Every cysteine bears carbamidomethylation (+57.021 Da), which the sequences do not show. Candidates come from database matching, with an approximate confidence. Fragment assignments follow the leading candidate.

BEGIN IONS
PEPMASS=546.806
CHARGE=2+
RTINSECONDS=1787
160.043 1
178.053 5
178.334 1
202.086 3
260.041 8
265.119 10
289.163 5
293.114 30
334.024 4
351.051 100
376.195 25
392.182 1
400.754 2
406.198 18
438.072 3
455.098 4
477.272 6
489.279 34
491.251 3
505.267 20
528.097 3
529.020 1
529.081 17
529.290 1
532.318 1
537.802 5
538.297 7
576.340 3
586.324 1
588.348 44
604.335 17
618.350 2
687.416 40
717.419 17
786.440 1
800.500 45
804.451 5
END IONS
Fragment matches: a2 at 265.119, y2 at 289.163, b2 at 293.114, y3 at 376.195, y7++ at 400.754, b3 at 406.198, a4 at 477.272, y4 at 489.279, b4 at 505.267, parent-H2O++ at 537.802, parent-NH3++ at 538.297, a5 at 576.340, b5-H2O at 586.324, y5 at 588.348, b5 at 604.335, y6 at 687.416, b6 at 717.419, b7-H2O at 786.440, y7 at 800.500, b7 at 804.451
Candidates, best first:
  YEIVVLSNR	99%
Mods: none
Cleavages seen: 6 of 8
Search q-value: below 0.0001
Measured neutral mass: 1091.597 Da

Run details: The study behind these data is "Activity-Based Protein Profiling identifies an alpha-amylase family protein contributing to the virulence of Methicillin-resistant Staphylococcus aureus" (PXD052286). Taxonomy: Staphylococcus aureus. The sample: strain: USA300 JE2; material: cells; medium: tryptic soy agar with 100 mM MgCl2; time: 24 h growth; extract: streptavidin enrichment of probe-labelled proteins. The proteins had been digested by trypsin. The spectra come from LTQ Orbitrap, and fragmentation was by CID.